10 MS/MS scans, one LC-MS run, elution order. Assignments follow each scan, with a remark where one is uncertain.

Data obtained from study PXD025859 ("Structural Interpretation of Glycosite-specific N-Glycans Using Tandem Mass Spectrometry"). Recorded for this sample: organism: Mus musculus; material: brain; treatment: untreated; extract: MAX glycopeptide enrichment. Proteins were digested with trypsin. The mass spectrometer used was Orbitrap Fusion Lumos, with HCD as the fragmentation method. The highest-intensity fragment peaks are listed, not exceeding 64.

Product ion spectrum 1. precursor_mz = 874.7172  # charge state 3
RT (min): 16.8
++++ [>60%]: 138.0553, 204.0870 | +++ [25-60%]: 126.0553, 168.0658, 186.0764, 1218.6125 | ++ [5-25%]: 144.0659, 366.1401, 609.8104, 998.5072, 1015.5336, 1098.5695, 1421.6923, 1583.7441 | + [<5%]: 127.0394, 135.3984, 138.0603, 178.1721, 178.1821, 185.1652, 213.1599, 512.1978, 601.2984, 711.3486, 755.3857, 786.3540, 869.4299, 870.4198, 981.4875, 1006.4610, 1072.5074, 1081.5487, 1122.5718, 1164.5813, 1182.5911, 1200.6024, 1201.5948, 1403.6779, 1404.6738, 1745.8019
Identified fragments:
204.0870 → HexNAc oxonium
138.0553 → HexNAc fragment oxonium
1218.6125 → Y1
168.0658 → HexNAc-2H2O oxonium
186.0764 → HexNAc-H2O oxonium
366.1401 → HexHexNAc oxonium
1015.5336 → Y0
1421.6923 → Y2
609.8104 → Y1++
1583.7441 → Y3
144.0659 → HexNAc fragment oxonium
755.3857 → b6
1745.8019 → Y4
711.3486 → Y2++
601.2984 → b5-NH3
869.4299 → b7
185.1652 → a2
786.3540 → y6-NH3
512.1978 → HexHexNAcFuc oxonium
213.1599 → b2
Potential peptides: {"VIYQNHN[+1606.5867]K": "fairly confident, 90%"}

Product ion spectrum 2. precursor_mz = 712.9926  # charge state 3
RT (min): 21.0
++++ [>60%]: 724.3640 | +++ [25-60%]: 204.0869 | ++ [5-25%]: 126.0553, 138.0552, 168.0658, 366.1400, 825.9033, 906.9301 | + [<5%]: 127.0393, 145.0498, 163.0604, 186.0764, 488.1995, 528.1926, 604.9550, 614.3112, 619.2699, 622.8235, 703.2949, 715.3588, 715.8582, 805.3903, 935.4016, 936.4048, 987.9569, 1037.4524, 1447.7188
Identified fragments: no ion series assigned
Potential peptides: none found

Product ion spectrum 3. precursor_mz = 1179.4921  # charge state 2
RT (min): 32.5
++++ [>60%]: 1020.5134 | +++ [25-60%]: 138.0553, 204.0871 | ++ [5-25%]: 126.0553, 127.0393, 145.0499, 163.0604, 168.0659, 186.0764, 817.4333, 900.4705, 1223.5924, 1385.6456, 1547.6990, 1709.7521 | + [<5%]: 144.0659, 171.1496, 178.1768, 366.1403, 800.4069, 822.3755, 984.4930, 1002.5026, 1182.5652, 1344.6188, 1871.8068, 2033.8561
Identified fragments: no ion series assigned
Potential peptides: unknown

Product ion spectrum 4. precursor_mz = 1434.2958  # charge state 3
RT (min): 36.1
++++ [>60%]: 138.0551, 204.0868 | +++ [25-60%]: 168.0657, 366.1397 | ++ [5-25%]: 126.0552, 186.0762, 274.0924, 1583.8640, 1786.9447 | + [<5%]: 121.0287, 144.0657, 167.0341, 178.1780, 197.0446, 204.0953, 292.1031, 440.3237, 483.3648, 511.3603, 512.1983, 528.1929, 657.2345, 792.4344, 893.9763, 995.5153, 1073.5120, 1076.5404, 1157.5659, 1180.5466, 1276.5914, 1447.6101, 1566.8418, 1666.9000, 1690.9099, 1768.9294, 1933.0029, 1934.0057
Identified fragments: no ion series assigned
Potential peptides: no reliable match

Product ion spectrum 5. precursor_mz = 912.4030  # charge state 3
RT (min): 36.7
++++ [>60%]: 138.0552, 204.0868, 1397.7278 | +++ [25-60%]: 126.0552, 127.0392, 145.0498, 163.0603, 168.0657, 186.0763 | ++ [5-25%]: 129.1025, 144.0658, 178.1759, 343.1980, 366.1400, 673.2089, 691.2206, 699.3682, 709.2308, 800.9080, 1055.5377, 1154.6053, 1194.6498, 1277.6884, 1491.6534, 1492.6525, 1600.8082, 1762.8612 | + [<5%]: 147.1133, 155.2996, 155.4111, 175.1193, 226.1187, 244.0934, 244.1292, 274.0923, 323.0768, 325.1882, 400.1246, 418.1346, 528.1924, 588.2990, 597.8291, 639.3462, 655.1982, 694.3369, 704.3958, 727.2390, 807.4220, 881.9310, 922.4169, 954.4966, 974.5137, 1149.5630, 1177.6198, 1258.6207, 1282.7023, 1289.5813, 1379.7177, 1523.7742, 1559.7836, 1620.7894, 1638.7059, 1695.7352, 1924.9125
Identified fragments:
204.0868 → HexNAc oxonium
1397.7278 → Y1
138.0552 → HexNAc fragment oxonium
168.0657 → HexNAc-2H2O oxonium
186.0763 → HexNAc-H2O oxonium
699.3682 → Y1++
366.1400 → HexHexNAc oxonium
1194.6498 → Y0
1762.8612 → Y3
144.0658 → HexNAc fragment oxonium
1600.8082 → Y2
800.9080 → Y2++
343.1980 → b3
244.1292 → b2
226.1187 → b2-H2O
881.9310 → Y3++
175.1193 → y1
1924.9125 → Y4
597.8291 → Y0++
588.2990 → Y3+++
325.1882 → b3-H2O
528.1924 → Hex2HexNAc oxonium
704.3958 → b6
Potential peptides: {"DKVTFIN[+1540.5285]TTR": "fairly confident, 90%"}

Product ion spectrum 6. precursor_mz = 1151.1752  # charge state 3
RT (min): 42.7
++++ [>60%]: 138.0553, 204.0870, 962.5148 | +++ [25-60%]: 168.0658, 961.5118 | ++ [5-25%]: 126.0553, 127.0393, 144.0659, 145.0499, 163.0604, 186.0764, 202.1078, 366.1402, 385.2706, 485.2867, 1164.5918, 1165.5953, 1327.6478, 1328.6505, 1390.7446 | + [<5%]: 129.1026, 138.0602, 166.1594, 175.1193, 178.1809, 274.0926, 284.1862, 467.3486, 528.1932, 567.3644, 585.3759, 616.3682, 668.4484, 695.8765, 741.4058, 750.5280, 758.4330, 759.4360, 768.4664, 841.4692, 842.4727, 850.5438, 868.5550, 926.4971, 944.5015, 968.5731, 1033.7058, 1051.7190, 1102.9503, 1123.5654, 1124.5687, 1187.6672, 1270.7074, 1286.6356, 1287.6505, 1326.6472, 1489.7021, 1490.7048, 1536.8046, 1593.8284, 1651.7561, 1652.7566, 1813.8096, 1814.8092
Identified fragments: no ion series assigned
Potential peptides: unidentified

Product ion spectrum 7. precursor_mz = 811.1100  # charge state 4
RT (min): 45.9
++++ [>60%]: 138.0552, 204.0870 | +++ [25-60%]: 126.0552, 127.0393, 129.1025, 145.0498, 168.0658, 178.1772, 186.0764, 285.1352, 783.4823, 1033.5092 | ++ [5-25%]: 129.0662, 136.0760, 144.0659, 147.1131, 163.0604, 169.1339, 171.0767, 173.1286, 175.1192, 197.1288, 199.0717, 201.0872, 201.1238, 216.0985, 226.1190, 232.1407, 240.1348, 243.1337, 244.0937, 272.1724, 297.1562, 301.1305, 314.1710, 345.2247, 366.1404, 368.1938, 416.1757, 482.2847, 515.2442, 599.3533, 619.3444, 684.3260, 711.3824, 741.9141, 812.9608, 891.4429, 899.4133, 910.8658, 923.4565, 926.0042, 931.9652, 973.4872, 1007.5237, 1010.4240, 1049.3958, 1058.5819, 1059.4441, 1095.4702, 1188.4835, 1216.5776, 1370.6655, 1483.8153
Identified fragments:
138.0552 → HexNAc fragment oxonium
204.0870 → HexNAc oxonium
1033.5092 → Y1++
168.0658 → HexNAc-2H2O oxonium
186.0764 → HexNAc-H2O oxonium
285.1352 → b2
1007.5237 → y9
416.1757 → b3
931.9652 → Y0++
366.1404 → HexHexNAc oxonium
175.1192 → y1
619.3444 → y5
482.2847 → y4
144.0659 → HexNAc fragment oxonium
232.1407 → y2
345.2247 → y3
515.2442 → b4
Potential peptides: {"FHMVQN[+1378.4757]VSMAVHHIGR": "fairly confident, 90%"}

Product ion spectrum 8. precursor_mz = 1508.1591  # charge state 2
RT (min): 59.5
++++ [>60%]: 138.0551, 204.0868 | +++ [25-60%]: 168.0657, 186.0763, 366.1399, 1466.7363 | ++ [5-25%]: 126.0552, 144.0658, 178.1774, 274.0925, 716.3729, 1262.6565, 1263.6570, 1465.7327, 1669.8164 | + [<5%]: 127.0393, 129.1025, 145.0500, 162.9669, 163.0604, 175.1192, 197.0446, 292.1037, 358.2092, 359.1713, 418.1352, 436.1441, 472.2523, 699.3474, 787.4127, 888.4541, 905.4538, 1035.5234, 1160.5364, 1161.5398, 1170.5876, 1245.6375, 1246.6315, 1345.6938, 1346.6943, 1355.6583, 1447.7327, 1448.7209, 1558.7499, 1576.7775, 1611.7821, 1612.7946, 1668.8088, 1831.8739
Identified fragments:
204.0868 → HexNAc oxonium
138.0551 → HexNAc fragment oxonium
168.0657 → HexNAc-2H2O oxonium
1466.7363 → Y1 iso1
366.1399 → HexHexNAc oxonium
186.0763 → HexNAc-H2O oxonium
1465.7327 → Y1
716.3729 → y6
1263.6570 → Y0 iso1
1262.6565 → Y0
144.0658 → HexNAc fragment oxonium
699.3474 → y6-NH3
787.4127 → y7
1668.8088 → Y2
888.4541 → y8
359.1713 → internal PFN
358.2092 → y3
472.2523 → y4
1035.5234 → y9
1611.7821 → Y1+Fuc
905.4538 → b8
129.1025 → y1-H2O
Potential peptides: {"INFTAPFNPNK carrying about 1753 Da of N-glycan of unsettled composition": "fairly confident, 90%"}

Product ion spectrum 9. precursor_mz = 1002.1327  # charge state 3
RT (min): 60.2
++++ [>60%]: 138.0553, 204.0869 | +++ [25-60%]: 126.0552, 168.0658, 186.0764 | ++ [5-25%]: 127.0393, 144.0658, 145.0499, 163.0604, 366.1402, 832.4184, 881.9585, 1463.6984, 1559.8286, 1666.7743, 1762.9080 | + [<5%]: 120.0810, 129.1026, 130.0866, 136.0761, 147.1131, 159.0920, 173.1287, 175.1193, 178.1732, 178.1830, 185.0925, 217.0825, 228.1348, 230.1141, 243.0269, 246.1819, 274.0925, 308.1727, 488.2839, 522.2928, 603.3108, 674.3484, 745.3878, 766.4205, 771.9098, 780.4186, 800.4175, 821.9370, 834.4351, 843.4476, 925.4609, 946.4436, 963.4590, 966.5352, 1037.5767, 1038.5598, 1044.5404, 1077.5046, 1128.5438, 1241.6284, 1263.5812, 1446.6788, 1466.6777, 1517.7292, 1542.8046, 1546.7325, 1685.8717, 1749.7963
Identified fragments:
204.0869 → HexNAc oxonium
138.0553 → HexNAc fragment oxonium
168.0658 → HexNAc-2H2O oxonium
186.0764 → HexNAc-H2O oxonium
144.0658 → HexNAc fragment oxonium
366.1402 → HexHexNAc oxonium
1762.9080 → Y1
881.9585 → Y1++
1559.8286 → Y0
129.1026 → y1-H2O
780.4186 → Y0++
147.1131 → y1
966.5352 → y8
246.1819 → y2
120.0810 → F immonium
308.1727 → b3
925.4609 → b9
522.2928 → y4
766.4205 → y6
130.0866 → y1-NH3
1037.5767 → y9
Potential peptides: {"LGHTNASIMLFEVK carrying about 1445 Da of N-glycan of unsettled composition": "fairly confident, 90%"}

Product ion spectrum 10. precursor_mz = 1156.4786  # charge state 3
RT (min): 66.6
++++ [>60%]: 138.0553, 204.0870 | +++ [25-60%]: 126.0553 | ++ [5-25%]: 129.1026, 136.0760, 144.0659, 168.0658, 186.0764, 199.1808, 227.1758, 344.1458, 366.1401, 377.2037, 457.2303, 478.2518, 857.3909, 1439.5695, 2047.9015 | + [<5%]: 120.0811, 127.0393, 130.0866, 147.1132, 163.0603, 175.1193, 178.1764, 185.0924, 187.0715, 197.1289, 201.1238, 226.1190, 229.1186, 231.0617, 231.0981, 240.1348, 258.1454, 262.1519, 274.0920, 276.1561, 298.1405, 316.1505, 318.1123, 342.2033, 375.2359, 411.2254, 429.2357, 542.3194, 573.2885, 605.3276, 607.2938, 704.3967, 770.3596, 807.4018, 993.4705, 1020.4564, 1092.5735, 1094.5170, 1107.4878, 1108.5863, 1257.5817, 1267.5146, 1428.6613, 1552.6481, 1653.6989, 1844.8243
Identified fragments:
204.0870 → HexNAc oxonium
138.0553 → HexNAc fragment oxonium
186.0764 → HexNAc-H2O oxonium
168.0658 → HexNAc-2H2O oxonium
2047.9015 → Y1
366.1401 → HexHexNAc oxonium
144.0659 → HexNAc fragment oxonium
136.0760 → Y immonium
201.1238 → internal VT
1094.5170 → y9
1844.8243 → Y0
175.1193 → y1
318.1123 → b3
605.3276 → y5
993.4705 → y8
375.2359 → y3
229.1186 → internal EV
1257.5817 → y10
187.0715 → b2
704.3967 → y6
262.1519 → y2
231.0981 → internal TE
Potential peptides: {"DAMVGNYTC[+57.0215]EVTELSR plus an N-glycan near 1623 Da; its composition is open": "fairly confident, 90%"}